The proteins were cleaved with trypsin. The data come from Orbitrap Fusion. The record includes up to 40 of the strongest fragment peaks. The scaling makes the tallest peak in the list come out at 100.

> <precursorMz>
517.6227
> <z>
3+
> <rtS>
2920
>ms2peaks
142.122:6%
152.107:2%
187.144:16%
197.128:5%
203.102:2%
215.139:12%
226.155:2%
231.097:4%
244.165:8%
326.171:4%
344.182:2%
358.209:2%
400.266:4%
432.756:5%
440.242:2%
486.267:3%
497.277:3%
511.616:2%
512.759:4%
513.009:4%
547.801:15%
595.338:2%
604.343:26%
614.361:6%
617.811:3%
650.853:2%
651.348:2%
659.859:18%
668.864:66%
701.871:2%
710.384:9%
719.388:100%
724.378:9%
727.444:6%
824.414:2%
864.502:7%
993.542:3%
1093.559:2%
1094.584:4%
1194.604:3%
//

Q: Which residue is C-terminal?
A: K, that is, lysine.

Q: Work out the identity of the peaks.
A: y12^2 719.388, y11^2 668.864, y10^2 604.343, y11-18^2 659.859, a2 187.144, y9^2 547.801, b2 215.139, y12-18^2 710.384, y2 244.165, y7 864.502, y6 727.444, y5 614.361, y7^2 432.756, b2-18 197.128, int. TE 231.097, b3-18 326.171, y8^2 497.277, y4 486.267, y8 993.542, y3 358.209, y10-18^2 595.338, y2-18 226.155, b3 344.182, int. TE-28 203.102, b7 824.414, p-18^3 511.616

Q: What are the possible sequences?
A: ITELTEHLKQNPK 0.99

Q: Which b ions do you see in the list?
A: b2, b3 and b7.

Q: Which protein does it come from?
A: Small ribosomal subunit protein uS15 (rpsO, A0A3E2VDE5, Enterocloster citroniae), residues 35 to 47; it is shared, with other genes numbering 1.